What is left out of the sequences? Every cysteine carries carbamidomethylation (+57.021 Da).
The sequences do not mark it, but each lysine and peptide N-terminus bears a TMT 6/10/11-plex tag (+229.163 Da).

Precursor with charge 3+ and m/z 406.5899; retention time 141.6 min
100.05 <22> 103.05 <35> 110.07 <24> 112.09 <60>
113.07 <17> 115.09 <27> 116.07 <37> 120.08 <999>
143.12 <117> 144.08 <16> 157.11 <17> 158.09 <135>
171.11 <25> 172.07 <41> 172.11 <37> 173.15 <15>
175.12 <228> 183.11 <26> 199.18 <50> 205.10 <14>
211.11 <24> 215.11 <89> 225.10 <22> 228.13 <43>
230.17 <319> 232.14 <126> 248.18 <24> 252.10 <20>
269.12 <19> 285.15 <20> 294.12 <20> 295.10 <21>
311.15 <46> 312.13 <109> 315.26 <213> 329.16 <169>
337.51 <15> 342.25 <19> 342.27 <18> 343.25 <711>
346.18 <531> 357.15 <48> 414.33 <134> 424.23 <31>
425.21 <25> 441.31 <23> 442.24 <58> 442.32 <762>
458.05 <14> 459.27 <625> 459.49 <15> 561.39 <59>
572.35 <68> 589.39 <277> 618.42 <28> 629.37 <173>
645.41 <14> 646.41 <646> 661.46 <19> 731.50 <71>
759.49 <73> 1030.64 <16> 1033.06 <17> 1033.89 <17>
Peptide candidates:
1) LVFGLLNGR | 0.99
Modifications: only the fixed ones
Theoretical neutral mass: 1216.7495 Da
Explained intensity: 89%
Residues whose order the peaks leave open: none
What each peak is: y1 175.12 | y2 232.14 | y3 346.18 | y4 459.27 | y5 572.35 | y6 629.37 | b1 343.25 | b2 442.32 | b3 589.39 | b4 646.41 | b5 759.49 | y1-H2O 157.11 | y1-NH3 158.09 | y2-NH3 215.11 | y3-NH3 329.16 | y4-NH3 442.24 | a1 315.26 | a2 414.33 | a3 561.39 | a4 618.42 | a5 731.50 | internal GL-CO 143.12 | internal NG-CO 144.08 | internal GL 171.11 | internal NG 172.07 | internal FG 205.10 | internal LN 228.13 | internal LNG 285.15 | imm(R-NH3) 112.09 | imm(F) 120.08 | tag ion 230.17

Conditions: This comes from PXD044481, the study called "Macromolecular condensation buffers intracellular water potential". Sample: Mus musculus. Experimental condition: material: primary lung fibroblasts; tmt channels: control, hypoosmotic, hyperosmotic, low temperature, high temperature (duplicates) mixed in one run. Protease: trypsin. Fragmentation by HCD; spectra measured on Q Exactive.